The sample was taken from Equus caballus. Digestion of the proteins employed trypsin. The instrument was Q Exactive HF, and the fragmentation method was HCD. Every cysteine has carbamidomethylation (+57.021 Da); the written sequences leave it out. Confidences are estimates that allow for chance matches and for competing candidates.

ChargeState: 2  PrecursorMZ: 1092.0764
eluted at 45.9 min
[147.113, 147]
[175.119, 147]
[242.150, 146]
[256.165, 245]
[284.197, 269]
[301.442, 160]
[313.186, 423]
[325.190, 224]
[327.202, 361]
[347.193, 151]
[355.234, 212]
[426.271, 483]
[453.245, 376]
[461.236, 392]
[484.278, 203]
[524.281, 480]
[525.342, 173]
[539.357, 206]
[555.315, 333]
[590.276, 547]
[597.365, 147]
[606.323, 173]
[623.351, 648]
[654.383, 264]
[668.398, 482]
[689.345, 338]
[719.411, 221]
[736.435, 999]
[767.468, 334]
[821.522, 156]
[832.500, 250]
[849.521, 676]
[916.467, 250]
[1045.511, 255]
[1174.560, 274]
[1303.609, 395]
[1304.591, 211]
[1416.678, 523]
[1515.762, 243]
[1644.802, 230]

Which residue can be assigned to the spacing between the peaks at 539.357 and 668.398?
The interval measures 129.041 and matches glutamate (E), residue mass 129.043.

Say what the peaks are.
147.113: y1
256.165: int AIA
284.197: b3
327.202: int NLV
347.193: y3
355.234: b4
426.271: b5
461.236: y4
539.357: b6
590.276: y5
668.398: b7
689.345: y6
767.468: b8
916.467: y8
1045.511: y9
1174.560: y10
1303.609: y11
1416.678: y12
1515.762: y13
1644.802: y14

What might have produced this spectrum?
VAIAALEVLEEENLVENAEK 99%

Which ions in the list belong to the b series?
b3, b4, b5, b6, b7 and b8.

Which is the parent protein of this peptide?
Ornithine aminotransferase (OAT, A0A3Q2LQ87), residues 332 to 351 (other genes whose proteins hold it: 1).